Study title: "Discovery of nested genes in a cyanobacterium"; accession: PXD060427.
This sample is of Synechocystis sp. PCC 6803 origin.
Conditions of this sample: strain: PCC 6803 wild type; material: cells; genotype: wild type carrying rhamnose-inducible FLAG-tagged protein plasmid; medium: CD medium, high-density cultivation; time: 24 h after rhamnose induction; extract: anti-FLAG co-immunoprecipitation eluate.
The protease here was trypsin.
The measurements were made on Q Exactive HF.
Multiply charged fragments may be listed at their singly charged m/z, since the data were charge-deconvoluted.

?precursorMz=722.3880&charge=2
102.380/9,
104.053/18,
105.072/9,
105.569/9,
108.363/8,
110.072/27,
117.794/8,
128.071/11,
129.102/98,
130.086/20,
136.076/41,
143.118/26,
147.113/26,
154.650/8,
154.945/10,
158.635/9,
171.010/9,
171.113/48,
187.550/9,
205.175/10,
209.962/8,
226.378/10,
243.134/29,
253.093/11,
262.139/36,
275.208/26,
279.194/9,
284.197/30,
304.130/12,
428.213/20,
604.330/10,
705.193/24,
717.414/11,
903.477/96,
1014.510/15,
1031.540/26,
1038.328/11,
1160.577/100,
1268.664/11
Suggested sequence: VAIEQGELEAEKK
Chance of being right: 99%
Elemental formula: C62H106N16O23
Theoretical neutral mass: 1442.7617 Da
Bonds covered: 8 of 12
Protein match: Flotillin family inner membrane protein sll1021 (sll1021, P72929)
Residues: 283-295
Neutral mass: 1442.761 Da
Labelled peaks: 147.113 is y1, 275.208 is y2, 604.330 is y5, 717.414 is y6, 903.477 is y8, 1031.540 is y9, 1160.577 is y10, 171.113 is b2, 284.197 is b3, 129.102 is y1-H2O, 130.086 is y1-NH3, 1014.510 is y9-NH3, 143.118 is a2, 243.134 is int IE, 428.213 is int IEQG